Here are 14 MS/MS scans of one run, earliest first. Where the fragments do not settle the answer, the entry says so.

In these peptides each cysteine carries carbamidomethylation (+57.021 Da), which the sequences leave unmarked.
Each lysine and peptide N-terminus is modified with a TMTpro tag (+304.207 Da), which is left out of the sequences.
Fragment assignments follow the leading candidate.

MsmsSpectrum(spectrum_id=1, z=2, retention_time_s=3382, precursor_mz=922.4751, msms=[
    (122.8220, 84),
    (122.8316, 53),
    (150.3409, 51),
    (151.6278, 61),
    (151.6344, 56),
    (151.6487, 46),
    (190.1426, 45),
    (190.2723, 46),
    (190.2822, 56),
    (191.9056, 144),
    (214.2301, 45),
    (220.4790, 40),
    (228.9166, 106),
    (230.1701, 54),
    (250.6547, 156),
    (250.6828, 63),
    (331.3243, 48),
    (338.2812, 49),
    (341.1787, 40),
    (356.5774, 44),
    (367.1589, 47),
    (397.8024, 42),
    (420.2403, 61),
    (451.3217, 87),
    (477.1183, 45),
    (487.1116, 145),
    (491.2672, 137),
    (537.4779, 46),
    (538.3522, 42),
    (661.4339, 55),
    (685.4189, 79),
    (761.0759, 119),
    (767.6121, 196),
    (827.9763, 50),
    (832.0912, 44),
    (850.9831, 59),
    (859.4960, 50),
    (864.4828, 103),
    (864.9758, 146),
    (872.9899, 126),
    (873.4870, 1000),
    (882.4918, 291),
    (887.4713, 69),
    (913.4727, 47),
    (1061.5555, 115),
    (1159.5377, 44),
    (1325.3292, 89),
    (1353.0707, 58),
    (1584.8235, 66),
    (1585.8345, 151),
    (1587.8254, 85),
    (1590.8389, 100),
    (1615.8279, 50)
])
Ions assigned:
y1	451.3217
y2	538.3522
y3	685.4189
y5	887.4713
b3	661.4339
b7	1159.5377
b5-H3PO4	859.4960
b7-H3PO4	1061.5555
precursor-H3PO4²⁺	873.4870
precursor-H2O²⁺	913.4727
Potential peptides:
1) LSRS(ph)ESDFSK | 80%
2) LS(ph)RSESDFSK | 10%
3) LSRSES(ph)DFSK | 5%
The peaks do not settle the modification site.

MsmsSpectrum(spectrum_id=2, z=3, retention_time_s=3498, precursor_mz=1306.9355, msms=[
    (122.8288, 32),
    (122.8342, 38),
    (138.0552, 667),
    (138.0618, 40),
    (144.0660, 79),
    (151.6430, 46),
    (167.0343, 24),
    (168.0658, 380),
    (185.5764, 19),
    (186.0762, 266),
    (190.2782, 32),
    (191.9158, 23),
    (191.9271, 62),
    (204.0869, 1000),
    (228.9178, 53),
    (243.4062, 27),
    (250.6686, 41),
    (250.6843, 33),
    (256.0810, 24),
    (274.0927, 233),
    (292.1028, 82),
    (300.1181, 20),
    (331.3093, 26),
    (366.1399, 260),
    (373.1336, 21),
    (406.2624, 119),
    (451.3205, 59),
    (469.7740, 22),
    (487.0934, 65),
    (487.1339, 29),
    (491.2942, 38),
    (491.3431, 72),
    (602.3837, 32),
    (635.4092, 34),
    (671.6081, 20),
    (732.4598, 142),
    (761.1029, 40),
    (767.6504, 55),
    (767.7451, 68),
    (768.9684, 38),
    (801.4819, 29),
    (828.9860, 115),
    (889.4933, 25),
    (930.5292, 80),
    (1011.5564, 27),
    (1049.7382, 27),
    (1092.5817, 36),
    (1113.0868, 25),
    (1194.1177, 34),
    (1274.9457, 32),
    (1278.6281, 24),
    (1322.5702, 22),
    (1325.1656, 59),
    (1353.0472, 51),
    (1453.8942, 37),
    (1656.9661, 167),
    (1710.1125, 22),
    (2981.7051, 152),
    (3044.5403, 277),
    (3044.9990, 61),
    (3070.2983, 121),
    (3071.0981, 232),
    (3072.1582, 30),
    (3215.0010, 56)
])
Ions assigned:
y1	451.3205
y3	635.4092
y4	732.4598
b1	406.2624
b3	602.3837
b6	889.4933
b9	1278.6281
y5-H3PO4	801.4819
y6-H3PO4²⁺	469.7740
Potential peptides:
1) TPVASECTQTDGAEEVAGSCPQTTTHS(ph)PPSK | 90%
Backbone bonds with an ion: 7 of 30

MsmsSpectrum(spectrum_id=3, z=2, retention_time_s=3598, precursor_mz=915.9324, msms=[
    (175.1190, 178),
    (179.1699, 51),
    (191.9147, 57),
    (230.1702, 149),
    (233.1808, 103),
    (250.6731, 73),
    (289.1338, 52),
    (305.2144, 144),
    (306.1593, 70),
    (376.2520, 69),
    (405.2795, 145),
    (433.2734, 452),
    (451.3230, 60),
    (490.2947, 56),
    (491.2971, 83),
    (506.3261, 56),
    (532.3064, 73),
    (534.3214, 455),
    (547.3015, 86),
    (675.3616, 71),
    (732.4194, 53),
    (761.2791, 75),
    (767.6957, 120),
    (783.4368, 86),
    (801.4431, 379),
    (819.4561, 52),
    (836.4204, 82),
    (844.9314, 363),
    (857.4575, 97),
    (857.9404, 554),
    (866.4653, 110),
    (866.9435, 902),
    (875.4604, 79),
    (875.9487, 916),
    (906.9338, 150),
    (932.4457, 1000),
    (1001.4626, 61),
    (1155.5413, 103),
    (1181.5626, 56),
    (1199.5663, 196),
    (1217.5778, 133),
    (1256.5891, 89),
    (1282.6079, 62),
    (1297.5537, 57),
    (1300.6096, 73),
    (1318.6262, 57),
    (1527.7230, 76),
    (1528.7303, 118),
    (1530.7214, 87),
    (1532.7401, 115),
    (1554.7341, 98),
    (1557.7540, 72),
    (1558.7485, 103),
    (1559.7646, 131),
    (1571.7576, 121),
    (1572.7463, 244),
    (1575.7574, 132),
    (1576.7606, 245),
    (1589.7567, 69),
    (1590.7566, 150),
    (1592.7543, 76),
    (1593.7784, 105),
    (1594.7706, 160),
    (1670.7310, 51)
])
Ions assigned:
y1	175.1190
y2	306.1593
y4	547.3015
y5	675.3616
y7	932.4457
y10	1297.5537
b1	433.2734
b2	534.3214
b4	732.4194
y2-NH3	289.1338
y8-H3PO4	1001.4626
y10-H3PO4	1199.5663
y11-H3PO4	1300.6096
b5-H3PO4	801.4431
a1	405.2795
a2	506.3261
precursor-H3PO4²⁺	866.9435
precursor-H2O²⁺	906.9338
intact tag	305.2144
Potential peptides:
1) QTPTS(ph)PCQQLMR | 99%
Backbone bonds with an ion: 8 of 11

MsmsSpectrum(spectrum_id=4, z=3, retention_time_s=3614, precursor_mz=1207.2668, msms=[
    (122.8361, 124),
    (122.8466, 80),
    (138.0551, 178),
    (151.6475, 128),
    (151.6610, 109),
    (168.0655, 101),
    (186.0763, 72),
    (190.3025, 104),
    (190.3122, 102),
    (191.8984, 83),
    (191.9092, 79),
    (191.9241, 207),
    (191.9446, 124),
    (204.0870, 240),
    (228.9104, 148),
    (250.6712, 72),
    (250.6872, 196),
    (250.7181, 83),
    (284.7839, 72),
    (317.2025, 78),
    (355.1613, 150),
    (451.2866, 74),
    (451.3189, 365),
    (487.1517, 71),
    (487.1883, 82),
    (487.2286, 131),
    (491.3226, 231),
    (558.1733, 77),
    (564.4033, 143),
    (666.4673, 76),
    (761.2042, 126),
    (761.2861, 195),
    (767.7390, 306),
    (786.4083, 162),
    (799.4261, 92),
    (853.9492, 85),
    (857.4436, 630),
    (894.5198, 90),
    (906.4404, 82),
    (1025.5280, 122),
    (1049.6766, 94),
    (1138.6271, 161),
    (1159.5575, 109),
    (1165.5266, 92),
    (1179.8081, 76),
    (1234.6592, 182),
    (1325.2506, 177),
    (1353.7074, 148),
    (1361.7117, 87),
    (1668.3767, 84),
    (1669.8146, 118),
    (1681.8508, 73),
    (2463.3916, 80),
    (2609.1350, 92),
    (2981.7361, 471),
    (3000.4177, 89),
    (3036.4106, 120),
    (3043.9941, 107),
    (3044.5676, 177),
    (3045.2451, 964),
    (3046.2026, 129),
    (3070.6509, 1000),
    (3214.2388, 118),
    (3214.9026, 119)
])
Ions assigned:
y1	451.3189
y2	564.4033
y5	894.5198
y8	1234.6592
b4	786.4083
b5	857.4436
b7	1025.5280
b8	1138.6271
b11	1353.7074
Potential peptides:
1) HEQSAPALGGTPEQTPGQQS(ph)PENDNTIK | 80%
2) HEQSAPALGGTPEQT(ph)PGQQSPENDNTIK | 10%
The peaks do not settle the modification site.

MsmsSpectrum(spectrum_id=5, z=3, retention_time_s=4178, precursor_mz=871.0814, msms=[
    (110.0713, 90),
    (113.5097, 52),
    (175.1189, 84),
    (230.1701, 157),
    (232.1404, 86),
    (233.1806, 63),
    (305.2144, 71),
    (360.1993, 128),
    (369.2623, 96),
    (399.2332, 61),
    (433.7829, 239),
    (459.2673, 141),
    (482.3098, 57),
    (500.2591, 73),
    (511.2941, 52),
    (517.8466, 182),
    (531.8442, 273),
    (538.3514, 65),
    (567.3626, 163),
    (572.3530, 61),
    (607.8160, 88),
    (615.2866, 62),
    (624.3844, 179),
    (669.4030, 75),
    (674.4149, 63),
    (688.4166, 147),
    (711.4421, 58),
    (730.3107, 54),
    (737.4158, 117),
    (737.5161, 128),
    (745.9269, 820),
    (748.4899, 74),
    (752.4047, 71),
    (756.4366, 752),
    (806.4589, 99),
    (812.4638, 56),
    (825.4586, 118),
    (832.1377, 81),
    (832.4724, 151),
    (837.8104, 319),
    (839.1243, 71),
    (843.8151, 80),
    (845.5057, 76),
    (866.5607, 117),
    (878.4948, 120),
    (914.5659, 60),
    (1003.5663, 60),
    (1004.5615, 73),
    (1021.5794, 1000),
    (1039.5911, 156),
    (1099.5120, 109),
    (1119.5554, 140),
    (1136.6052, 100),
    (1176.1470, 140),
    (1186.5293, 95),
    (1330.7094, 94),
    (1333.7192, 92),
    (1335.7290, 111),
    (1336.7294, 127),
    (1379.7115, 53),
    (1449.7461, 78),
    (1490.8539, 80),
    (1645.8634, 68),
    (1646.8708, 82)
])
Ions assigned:
y1	175.1189
y4	500.2591
y5	615.2866
y6	730.3107
y10	1099.5120
y11	1186.5293
b3	669.4030
b4²⁺	399.2332
b8-H3PO4²⁺	607.8160
immonium H	110.0713
intact tag	305.2144
Potential peptides:
1) NLHQS(ph)NFSLSGAQIDDNNPR | 50%
2) NLHQSNFS(ph)LSGAQIDDNNPR | 35%
The peaks do not settle the modification site.

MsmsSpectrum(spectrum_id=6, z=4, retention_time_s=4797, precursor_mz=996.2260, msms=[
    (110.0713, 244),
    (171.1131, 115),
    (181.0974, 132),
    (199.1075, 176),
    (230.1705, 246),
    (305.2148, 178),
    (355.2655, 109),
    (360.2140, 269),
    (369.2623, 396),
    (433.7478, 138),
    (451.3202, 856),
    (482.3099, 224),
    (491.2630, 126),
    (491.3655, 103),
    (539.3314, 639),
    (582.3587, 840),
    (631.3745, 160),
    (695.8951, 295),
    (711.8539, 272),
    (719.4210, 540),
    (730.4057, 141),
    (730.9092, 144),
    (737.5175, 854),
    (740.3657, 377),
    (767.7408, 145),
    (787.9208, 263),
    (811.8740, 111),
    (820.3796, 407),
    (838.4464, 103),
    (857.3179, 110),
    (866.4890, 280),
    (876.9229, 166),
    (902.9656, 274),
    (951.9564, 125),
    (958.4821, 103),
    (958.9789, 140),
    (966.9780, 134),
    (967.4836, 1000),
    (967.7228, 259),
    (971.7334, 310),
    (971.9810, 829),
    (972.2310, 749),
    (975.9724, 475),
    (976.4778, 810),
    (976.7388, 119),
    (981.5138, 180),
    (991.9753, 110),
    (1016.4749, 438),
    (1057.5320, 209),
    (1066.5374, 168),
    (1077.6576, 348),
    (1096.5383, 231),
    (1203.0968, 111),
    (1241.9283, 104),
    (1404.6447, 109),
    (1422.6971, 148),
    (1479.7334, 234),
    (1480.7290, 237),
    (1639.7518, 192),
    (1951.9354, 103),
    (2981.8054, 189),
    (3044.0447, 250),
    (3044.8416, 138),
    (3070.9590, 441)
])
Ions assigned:
y1	451.3202
y2	582.3587
y3	719.4210
y3²⁺	360.2140
y4	866.4890
y4²⁺	433.7478
y5	981.5138
y5²⁺	491.2630
y6	1096.5383
y9	1422.6971
y9²⁺	711.8539
y10	1479.7334
y10²⁺	740.3657
y11	1639.7518
y11²⁺	820.3796
y12²⁺	876.9229
y14²⁺	975.9724
b1	737.5175
b1²⁺	369.2623
b3²⁺	482.3099
b4	1077.6576
b4²⁺	539.3314
b6²⁺	631.3745
b7²⁺	695.8951
b11²⁺	951.9564
b12²⁺	1016.4749
y11-NH3²⁺	811.8740
b8-H3PO4²⁺	730.4057
b9-H3PO4²⁺	787.9208
b10-H3PO4²⁺	838.4464
b11-H3PO4²⁺	902.9656
b12-H3PO4²⁺	967.4836
b14-H3PO4²⁺	1066.5374
b16-H3PO4²⁺	1203.0968
precursor-H3PO4⁴⁺	971.7334
precursor-NH3⁴⁺	991.9753
internal PT-CO	171.1131
internal PT-H2O	181.0974
internal PT	199.1075
immonium H	110.0713
intact tag	305.2148
b8-H3PO4²⁺ iso1	730.9092
precursor-H3PO4⁴⁺ iso1	971.9810
precursor-H3PO4⁴⁺ iso2	972.2310
y14²⁺ iso1	976.4778
y10 iso1	1480.7290
Potential peptides:
1) KPENPSES(ph)DTEEPTICGPTQDDFHMK | 98%
Backbone bonds with an ion: 17 of 25

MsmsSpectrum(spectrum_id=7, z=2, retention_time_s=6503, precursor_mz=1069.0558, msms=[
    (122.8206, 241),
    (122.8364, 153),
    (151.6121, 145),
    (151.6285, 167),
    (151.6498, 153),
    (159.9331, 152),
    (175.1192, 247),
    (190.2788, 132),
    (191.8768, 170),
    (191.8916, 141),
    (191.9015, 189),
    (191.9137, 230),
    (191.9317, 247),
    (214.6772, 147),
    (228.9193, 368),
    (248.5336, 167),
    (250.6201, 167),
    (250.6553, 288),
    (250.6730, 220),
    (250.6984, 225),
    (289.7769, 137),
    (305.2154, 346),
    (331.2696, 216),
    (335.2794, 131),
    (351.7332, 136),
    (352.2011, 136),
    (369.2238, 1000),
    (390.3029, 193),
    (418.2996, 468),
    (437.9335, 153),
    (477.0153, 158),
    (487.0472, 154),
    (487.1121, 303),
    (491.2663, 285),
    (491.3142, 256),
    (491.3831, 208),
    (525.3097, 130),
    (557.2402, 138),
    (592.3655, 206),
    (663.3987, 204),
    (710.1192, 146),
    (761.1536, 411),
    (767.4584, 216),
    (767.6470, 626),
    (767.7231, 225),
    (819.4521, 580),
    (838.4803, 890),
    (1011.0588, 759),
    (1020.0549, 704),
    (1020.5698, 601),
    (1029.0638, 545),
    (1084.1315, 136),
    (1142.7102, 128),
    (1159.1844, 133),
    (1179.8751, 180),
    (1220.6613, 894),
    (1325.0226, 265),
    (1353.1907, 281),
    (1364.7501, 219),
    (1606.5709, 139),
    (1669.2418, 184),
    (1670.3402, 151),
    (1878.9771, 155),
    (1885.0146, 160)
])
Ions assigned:
y1	175.1192
y3	369.2238
y8	838.4803
y12	1220.6613
b1	418.2996
b3	592.3655
b4	663.3987
y3-NH3	352.2011
b6-H3PO4	819.4521
a1	390.3029
precursor-H3PO4²⁺	1020.0549
intact tag	305.2154
Potential peptides:
1) LSSASS(ph)PGLDAGLVEPPR | 60%
2) LSSAS(ph)SPGLDAGLVEPPR | 25%
The peaks do not settle the modification site.

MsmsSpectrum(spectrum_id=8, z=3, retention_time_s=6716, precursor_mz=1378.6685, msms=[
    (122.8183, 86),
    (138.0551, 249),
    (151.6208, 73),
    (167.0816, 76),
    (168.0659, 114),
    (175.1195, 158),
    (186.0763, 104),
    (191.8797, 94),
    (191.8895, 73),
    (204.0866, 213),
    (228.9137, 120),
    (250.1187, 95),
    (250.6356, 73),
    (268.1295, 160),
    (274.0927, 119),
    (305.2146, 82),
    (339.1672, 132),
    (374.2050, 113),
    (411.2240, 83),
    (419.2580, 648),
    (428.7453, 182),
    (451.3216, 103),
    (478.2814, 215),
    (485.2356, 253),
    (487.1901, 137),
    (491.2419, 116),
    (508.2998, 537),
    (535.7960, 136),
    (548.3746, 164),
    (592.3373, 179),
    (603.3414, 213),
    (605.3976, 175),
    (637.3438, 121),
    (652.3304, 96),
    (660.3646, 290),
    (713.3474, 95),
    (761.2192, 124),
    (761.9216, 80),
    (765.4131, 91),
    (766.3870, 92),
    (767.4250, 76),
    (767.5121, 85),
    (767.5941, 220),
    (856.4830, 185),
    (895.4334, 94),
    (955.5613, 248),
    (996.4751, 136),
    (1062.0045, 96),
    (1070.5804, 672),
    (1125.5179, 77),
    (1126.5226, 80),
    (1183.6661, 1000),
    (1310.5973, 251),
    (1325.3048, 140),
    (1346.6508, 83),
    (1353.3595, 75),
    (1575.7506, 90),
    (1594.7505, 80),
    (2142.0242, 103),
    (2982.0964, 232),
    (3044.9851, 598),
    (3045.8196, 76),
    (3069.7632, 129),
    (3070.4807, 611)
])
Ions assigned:
y1	175.1195
y4	508.2998
y5	637.3438
y6	766.3870
y7	895.4334
y8	996.4751
y9	1125.5179
y11	1310.5973
b1	419.2580
b3	603.3414
b4	660.3646
b6	856.4830
b7	955.5613
b8	1070.5804
b9	1183.6661
y14-NH3	1594.7505
internal PSGP	339.1672
internal PVVD	411.2240
internal PSTAQ	485.2356
intact tag	305.2146
y9 iso1	1126.5226
Potential peptides:
1) NPSGPVVDLPSTAQVEPS(ph)VTYTSLGQETEEEPHVR | 25%
2) NPSGPVVDLPS(ph)TAQVEPSVTYTSLGQETEEEPHVR | 20%
3) NPSGPVVDLPSTAQVEPSVTYTS(ph)LGQETEEEPHVR | 10%
4) NPSGPVVDLPST(ph)AQVEPSVTYTSLGQETEEEPHVR | 10%
5) something unlisted | 35%
The peaks do not settle the modification site.

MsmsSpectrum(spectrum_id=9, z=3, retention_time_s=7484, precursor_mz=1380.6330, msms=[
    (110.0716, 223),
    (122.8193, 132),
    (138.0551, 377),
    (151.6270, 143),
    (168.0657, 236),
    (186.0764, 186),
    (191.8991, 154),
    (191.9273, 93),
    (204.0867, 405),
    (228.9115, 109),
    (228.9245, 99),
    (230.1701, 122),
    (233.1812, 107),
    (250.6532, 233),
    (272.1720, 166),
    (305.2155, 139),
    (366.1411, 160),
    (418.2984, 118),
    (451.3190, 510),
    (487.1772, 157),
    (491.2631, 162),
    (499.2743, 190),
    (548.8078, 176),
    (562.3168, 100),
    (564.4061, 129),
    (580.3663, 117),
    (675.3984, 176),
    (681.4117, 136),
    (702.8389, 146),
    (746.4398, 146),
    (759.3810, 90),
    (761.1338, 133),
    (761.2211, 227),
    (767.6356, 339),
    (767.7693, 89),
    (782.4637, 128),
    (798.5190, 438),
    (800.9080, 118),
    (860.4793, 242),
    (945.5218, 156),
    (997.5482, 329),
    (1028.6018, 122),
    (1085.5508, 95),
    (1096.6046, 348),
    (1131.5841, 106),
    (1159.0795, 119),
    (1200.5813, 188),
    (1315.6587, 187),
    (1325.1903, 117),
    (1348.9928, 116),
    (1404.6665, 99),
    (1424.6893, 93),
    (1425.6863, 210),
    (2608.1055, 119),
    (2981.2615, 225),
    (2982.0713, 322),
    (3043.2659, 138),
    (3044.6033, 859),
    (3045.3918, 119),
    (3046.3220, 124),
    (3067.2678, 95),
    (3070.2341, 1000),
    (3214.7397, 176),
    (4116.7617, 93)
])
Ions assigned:
y1	451.3190
y2	564.4061
y4	798.5190
y6	1028.6018
b3	562.3168
b4	675.3984
b5	746.4398
b6	860.4793
b7	997.5482
b7²⁺	499.2743
b8	1096.6046
b8²⁺	548.8078
y25-H3PO4	3045.3918
b22-H2O	2608.1055
immonium H	110.0716
intact tag	305.2155
Potential peptides:
1) ADALANHVPAGWPDES(ph)LAGS(ph)DSEELDTEPHLK | 40%
2) ADALANHVPAGWPDES(ph)LAGSDS(ph)EELDTEPHLK | 25%
3) ADALANHVPAGWPDESLAGS(ph)DS(ph)EELDTEPHLK | 20%
The peaks do not settle the modification site.

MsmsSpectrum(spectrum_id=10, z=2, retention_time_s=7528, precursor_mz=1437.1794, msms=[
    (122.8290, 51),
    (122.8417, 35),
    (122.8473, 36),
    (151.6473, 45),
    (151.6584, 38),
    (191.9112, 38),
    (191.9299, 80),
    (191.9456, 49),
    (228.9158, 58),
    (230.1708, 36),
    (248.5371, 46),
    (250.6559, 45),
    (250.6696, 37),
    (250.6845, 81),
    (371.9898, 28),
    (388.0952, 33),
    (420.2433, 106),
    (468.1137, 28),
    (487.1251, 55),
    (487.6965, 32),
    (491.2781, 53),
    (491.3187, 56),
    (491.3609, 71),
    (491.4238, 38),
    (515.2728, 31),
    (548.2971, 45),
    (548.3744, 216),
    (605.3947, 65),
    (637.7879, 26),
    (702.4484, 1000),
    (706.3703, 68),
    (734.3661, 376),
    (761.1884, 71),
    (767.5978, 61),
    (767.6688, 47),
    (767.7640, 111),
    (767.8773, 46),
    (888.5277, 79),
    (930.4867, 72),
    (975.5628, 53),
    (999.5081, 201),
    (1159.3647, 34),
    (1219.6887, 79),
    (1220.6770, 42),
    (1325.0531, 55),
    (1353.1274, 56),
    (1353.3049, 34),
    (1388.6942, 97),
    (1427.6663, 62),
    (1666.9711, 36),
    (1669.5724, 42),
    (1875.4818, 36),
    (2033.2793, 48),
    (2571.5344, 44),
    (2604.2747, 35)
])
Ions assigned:
y2	548.3744
y3	605.3947
y4	702.4484
y5	888.5277
y6	975.5628
y8	1219.6887
b1	420.2433
b2	548.2971
b4	734.3661
b6	930.4867
b7-H3PO4	999.5081
b11-H3PO4	1427.6663
a4	706.3703
Potential peptides:
1) DQGEPVS(ph)PSEDEPFSWPGPK | 90%
2) DQGEPVSPS(ph)EDEPFSWPGPK | 5%
The peaks do not settle the modification site.
Backbone bonds with an ion: 10 of 19

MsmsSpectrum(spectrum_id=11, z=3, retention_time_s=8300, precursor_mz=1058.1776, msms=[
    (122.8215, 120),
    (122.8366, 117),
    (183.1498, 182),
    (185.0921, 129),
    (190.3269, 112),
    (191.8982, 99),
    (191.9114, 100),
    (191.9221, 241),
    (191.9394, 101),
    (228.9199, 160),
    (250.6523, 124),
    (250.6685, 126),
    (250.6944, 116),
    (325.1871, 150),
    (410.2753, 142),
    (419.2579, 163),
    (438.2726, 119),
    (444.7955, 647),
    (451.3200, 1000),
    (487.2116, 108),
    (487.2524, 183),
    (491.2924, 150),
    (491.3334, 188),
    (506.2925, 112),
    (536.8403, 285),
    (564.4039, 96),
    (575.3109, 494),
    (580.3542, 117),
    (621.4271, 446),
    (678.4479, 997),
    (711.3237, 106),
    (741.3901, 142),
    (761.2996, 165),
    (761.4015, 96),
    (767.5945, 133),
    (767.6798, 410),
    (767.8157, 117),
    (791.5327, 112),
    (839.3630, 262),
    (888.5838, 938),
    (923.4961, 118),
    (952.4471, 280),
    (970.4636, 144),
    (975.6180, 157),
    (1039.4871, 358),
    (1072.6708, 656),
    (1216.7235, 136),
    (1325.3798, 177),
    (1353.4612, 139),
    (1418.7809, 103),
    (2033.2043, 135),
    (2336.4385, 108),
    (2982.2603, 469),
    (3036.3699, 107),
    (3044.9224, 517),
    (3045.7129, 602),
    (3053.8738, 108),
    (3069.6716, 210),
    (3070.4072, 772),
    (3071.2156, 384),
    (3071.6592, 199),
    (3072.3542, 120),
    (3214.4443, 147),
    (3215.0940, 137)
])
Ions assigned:
y1	451.3200
y2	564.4039
y3	621.4271
y4	678.4479
y5	791.5327
y6	888.5838
y6²⁺	444.7955
y7	975.6180
y8	1072.6708
y8²⁺	536.8403
y9²⁺	580.3542
y10	1216.7235
y12	1418.7809
b1	419.2579
b2	506.2925
b6	970.4636
b3-H3PO4	575.3109
b5-H2O	839.3630
b6-H2O	952.4471
b7-H3PO4	1039.4871
internal PS	185.0921
internal PLGG	325.1871
internal PLGGI	438.2726
Potential peptides:
1) NSS(ph)PSIS(ph)PNTSFASDGSPSPLGGIK | 85%
2) NSS(ph)PS(ph)ISPNTSFASDGSPSPLGGIK | 10%
The peaks do not settle the modification site.
Backbone bonds with an ion: 14 of 24

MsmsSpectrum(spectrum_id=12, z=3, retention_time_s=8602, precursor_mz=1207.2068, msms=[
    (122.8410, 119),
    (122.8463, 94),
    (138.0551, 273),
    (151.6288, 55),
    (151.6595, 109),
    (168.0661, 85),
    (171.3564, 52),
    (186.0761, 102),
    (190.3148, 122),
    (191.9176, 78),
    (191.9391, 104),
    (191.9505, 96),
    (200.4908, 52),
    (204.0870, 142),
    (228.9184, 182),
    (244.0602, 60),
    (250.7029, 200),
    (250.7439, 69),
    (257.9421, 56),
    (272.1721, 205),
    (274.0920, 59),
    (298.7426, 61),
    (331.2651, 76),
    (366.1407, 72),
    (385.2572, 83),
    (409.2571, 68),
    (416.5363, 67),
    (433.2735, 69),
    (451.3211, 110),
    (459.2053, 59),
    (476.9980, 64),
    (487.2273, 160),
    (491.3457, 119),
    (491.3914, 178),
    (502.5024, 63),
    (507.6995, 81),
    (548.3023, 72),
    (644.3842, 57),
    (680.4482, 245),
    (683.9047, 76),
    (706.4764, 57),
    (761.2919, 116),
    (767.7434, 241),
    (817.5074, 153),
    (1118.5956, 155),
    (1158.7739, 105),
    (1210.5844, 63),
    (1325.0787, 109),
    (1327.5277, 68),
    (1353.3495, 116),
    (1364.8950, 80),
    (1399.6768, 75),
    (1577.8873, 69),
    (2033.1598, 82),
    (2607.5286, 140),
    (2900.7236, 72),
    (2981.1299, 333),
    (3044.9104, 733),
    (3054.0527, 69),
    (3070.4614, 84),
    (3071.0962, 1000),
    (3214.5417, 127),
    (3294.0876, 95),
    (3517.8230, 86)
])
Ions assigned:
y2	272.1721
y3	385.2572
y6	680.4482
y7	817.5074
y7²⁺	409.2571
y10	1118.5956
b1	433.2735
b2	548.3023
Potential peptides:
1) QDS(ph)DS(ph)DVVDVEDTEQDFIGEDHPVVIPR | 90%
Backbone bonds with an ion: 7 of 27

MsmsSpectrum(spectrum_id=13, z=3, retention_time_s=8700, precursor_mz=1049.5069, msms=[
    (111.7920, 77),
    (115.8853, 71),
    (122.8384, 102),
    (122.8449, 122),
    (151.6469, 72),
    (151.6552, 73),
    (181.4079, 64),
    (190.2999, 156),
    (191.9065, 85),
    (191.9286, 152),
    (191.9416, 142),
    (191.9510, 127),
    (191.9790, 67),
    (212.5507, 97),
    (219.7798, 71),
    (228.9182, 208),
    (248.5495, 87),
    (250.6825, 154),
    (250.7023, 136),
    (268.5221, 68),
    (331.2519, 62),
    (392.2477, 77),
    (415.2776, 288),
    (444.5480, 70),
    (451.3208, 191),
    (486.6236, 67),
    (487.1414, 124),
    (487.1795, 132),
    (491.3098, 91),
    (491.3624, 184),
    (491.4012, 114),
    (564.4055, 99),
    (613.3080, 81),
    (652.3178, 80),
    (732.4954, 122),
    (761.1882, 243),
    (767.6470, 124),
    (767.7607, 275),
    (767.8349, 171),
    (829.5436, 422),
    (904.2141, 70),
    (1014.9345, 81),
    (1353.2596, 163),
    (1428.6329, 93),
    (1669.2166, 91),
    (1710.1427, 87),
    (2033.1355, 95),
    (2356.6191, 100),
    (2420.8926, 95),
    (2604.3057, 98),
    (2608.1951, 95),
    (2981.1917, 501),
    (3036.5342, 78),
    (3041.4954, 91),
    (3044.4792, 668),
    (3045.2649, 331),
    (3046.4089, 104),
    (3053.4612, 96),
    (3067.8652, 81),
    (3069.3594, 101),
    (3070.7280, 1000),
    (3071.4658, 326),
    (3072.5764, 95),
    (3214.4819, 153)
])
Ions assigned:
y1	451.3208
y2	564.4055
y4	732.4954
y5	829.5436
y5²⁺	415.2776
b1	392.2477
Potential peptides:
1) SPSDIS(ph)S(ph)DVSIQMTQNYPPAIK | 15%
2) SPS(ph)DISS(ph)DVSIQMTQNYPPAIK | 5%
3) SPS(ph)DIS(ph)SDVSIQMTQNYPPAIK | 5%
4) SPSDIS(ph)SDVS(ph)IQMTQNYPPAIK | 5%
5) something unlisted | 70%
The peaks do not settle the modification site.

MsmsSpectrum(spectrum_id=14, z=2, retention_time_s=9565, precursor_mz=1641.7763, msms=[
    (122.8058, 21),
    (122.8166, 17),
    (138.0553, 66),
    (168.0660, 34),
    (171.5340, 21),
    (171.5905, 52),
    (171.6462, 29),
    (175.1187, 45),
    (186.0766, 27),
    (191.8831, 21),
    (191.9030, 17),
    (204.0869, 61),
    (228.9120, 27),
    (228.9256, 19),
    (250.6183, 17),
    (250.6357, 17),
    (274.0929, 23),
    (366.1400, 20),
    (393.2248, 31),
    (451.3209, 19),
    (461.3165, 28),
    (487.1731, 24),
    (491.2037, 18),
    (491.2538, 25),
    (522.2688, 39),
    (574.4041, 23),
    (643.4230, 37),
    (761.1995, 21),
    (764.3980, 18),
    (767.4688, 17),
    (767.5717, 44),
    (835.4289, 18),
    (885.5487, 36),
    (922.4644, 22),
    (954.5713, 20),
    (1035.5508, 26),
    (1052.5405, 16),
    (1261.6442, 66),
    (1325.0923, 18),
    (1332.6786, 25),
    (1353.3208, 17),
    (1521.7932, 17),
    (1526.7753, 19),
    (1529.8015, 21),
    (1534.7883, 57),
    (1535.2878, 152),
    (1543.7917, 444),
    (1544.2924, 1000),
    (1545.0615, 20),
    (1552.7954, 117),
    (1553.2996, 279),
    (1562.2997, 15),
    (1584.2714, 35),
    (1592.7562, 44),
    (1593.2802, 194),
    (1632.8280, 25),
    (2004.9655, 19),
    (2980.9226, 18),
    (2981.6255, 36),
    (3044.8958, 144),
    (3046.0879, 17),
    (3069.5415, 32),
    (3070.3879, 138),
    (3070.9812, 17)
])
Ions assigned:
y1	175.1187
y3	393.2248
y4	522.2688
y6	764.3980
y7	835.4289
y8	922.4644
y9	1035.5508
y11	1261.6442
y12	1332.6786
y16	1632.8280
b1	461.3165
b2	574.4041
b3-H3PO4	643.4230
b5-H3PO4	885.5487
b6-H3PO4	1052.5405
Potential peptides:
1) RLS(ph)LES(ph)EGANEGATAAPELSALEEAFR | 75%
2) RLS(ph)LESEGANEGAT(ph)AAPELSALEEAFR | 10%
The peaks do not settle the modification site.

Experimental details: The origin of the sample is Mus musculus. Recorded for this sample: material: whole brain; time: postnatal day 21; extract: phosphopeptide immunoaffinity enrichment. Digest: trypsin. The instrument in this experiment was Orbitrap Fusion; ions were fragmented by HCD.